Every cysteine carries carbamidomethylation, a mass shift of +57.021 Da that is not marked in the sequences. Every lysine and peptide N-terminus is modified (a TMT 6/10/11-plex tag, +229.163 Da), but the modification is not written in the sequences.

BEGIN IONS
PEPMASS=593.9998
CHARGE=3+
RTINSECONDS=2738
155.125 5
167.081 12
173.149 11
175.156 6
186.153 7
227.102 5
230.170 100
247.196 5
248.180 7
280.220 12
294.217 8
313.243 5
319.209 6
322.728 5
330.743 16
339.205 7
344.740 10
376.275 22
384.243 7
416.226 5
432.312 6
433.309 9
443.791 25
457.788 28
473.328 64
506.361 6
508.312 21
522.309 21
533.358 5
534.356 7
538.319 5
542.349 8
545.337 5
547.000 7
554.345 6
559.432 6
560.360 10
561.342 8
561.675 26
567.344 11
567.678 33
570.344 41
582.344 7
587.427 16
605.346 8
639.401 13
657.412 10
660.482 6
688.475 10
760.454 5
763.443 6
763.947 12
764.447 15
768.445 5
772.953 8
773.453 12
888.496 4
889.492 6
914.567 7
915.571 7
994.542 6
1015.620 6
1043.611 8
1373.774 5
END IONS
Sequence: KTPEEPS[+79.9663]PK
Confidence: confident
Elemental formula: C68[13C]12H134N14[15N]3O25P
Calculated monoisotopic mass: 1778.9788 Da
Mass error: -0.7 ppm
Bonds covered: 6 of 8
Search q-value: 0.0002
Source protein: GDP-fucose transporter 1 (SLC35C1, Q96A29)
Location: 347-355
Protein's organism: Homo sapiens
Precursor neutral mass: 1778.978 Da
Annotation:
  376.275 y(1)
  473.328 y(2)
  587.427 b(1)
  294.217 b(1)^2+
  688.475 b(2)
  344.740 b(2)^2+
  914.567 b(4)
  457.788 b(4)^2+
  1043.611 b(5)
  522.309 b(5)^2+
  542.349 y(3)-98
  639.401 y(4)-98
  768.445 y(5)-98
  994.542 y(7)-98
  605.346 b(7)-98^2+
  559.432 a(1)
  660.482 a(2)
  1015.620 a(5)
  561.342 prec-98^3+
  230.170 tag ion
  915.571 b(4) M+1

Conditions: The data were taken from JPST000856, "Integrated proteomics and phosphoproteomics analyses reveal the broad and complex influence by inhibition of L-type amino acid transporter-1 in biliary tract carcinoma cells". Biological source: Homo sapiens. The sample: strain: HuCCT1; material: biliary tract cancer cells; extract: IMAC phosphopeptide enrichment. Digest: trypsin. Which instrument? Q Exactive.